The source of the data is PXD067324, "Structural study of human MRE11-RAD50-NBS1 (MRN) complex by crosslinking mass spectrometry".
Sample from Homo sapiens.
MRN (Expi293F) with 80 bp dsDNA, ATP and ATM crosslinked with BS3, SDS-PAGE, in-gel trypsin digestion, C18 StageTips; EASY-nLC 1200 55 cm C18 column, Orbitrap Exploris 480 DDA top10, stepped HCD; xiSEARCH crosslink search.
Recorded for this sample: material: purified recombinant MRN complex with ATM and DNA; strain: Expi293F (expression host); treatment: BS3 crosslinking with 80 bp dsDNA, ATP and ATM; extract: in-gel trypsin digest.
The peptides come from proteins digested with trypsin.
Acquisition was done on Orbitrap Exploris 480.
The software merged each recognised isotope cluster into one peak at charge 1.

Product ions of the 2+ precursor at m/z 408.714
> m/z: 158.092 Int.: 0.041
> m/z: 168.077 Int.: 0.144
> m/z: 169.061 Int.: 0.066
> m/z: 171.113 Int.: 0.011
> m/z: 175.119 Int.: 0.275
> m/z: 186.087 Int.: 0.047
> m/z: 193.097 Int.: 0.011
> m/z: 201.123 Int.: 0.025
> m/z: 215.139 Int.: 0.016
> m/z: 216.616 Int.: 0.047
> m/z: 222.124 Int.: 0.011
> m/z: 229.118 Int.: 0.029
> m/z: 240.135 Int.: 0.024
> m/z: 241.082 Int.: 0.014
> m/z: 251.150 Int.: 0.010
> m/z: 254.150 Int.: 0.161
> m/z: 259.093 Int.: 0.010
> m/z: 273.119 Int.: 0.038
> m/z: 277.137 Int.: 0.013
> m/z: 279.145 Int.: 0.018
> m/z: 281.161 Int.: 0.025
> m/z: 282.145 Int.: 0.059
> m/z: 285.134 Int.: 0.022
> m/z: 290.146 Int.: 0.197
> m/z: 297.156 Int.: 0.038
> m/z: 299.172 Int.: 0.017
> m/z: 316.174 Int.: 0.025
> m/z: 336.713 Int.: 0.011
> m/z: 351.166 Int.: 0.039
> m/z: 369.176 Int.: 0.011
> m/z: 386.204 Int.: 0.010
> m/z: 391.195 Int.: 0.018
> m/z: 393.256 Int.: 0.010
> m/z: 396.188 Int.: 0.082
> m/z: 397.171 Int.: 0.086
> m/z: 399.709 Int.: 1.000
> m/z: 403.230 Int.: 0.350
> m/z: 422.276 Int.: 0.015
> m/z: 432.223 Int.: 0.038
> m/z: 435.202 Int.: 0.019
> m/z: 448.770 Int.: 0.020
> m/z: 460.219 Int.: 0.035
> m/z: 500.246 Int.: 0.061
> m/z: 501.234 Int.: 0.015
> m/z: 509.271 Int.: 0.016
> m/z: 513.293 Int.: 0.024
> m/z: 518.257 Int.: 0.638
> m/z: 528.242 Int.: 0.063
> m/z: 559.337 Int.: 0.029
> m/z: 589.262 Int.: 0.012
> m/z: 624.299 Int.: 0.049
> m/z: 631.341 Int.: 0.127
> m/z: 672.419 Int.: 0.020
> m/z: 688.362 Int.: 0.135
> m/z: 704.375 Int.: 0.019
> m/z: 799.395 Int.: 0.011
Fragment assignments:
y1: 175.12
y2: 290.15
y3: 403.23
y4: 518.26
y5: 631.34
y5²⁺: 316.17
y6: 688.36
b2: 186.09
b3: 299.17
y2-NH3: 273.12
y3-NH3: 386.20
y4-H2O: 500.25
y4-NH3: 501.23
b2-H2O: 168.08
b2-NH3: 169.06
b3-H2O: 281.16
b3-NH3: 282.15
b4-H2O: 396.19
b4-NH3: 397.17
b5-H2O: 509.27
b6-H2O: 624.30
a2: 158.09
parent-H2O²⁺: 399.71
int GI: 171.11
int ID-CO: 201.12
int ID: 229.12
Call: QGIDLDR
Estimated confidence: 99%
Other contenders: none close
Modified residues: none; Formula: C33H57N11O13; Matched intensity: 82%; Backbone bonds with an ion: 6 of 6; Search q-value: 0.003; Organism: Homo sapiens; Precursor neutral mass: 815.413 Da; Peptide ends: one end was not made by the enzyme; Residues whose order the peaks leave open: none